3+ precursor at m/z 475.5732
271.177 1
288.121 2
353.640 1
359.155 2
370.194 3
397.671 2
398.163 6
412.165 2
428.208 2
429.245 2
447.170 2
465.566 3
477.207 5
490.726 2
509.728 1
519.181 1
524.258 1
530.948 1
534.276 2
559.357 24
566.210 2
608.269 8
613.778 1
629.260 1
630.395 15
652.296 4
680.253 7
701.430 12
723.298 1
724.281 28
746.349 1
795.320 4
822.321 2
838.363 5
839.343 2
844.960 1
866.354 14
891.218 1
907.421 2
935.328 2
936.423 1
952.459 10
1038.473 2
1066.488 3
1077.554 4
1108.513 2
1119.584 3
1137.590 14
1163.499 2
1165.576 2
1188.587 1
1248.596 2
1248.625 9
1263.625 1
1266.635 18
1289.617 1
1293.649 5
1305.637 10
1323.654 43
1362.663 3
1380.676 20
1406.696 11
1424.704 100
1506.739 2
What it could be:
* TGEAIVDAALSALR with a calcium ion in place of two protons (+37.947 Da) (unlocalised) (90%)
Organism: Homo sapiens | Observed mass: 1423.698 Da
Peak labels:
y(2)-17	271.177
b(3)	288.121
b(4)	359.155
y(4)-17	429.245
y(5)	559.357
y(6)	630.395
y(7)	701.430
b(7)	724.281
b(8)	795.320
a(9)	838.363
b(9)	866.354
y(11)-18	1119.584
y(11)	1137.590
y(12)-18	1248.625
y(12)	1266.635
y(13)-18	1305.637
y(13)	1323.654
precursor	1424.704

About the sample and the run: Sample organism: Homo sapiens. The study asks how hypoxia promotes glycolysis beyond HIF-1-driven transcription of glycolytic enzymes. Rate-limiting glycolytic enzymes were immunoprecipitated from Caco-2 intestinal epithelial cells kept in normoxia or hypoxia (1% O2), and their interactomes were analysed by mass spectrometry. Experimental condition: strain: Caco-2; material: cells. Proteins were digested with trypsin. Acquired on Q Exactive. Peaks come from MaxQuant's processed lists, in which most multiply charged fragments are given as 1+.